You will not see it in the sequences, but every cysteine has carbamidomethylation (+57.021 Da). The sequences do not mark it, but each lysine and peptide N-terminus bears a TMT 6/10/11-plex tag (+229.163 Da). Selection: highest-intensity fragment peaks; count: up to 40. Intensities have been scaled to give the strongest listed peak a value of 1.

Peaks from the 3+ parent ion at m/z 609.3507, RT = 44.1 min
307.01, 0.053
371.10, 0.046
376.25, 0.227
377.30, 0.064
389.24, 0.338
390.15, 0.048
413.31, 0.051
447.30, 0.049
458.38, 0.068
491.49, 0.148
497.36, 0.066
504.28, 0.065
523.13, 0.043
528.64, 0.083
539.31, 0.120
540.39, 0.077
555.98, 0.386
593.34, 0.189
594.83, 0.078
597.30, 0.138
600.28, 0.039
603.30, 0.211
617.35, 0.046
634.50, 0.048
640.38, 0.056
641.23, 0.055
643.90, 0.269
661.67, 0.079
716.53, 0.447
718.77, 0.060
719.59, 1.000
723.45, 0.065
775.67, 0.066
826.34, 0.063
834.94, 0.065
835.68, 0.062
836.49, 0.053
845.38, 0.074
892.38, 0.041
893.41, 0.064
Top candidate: RPEQLQEVLDITR (firm, 99%)
Modifications: only the fixed ones | Elemental formula: C76[13C]4H137N22[15N]O25 | Mass error: +2.3 ppm | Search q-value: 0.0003 | Organism: Homo sapiens | Order not fixed by the main ion series: R1-Q6, I11-R13
Fragment ions: y3 at 389.24, y4 at 504.28, y5 at 617.35, y6 at 716.53, y7 at 845.38, b6++ at 491.49, b7++ at 555.98, b10++ at 719.59, b4-NH3 at 723.45, precursor-H2O+++ at 603.30, y3 M+1 at 390.15

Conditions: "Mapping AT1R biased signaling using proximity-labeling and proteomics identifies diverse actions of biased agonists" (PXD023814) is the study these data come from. Taxonomy: Homo sapiens. Conditions of this sample: material: cells (streptavidin-enriched proximity-labeled proteins); genotype: doxycycline-inducible AT1R-APEX overexpression; extract: biotin-streptavidin enrichment; method: TMT multiplexed labeling, Orbitrap. Digestion enzyme: trypsin. MS/MS fragmentation: CID. Fragment masses are of low resolution, good to about 0.5 m/z.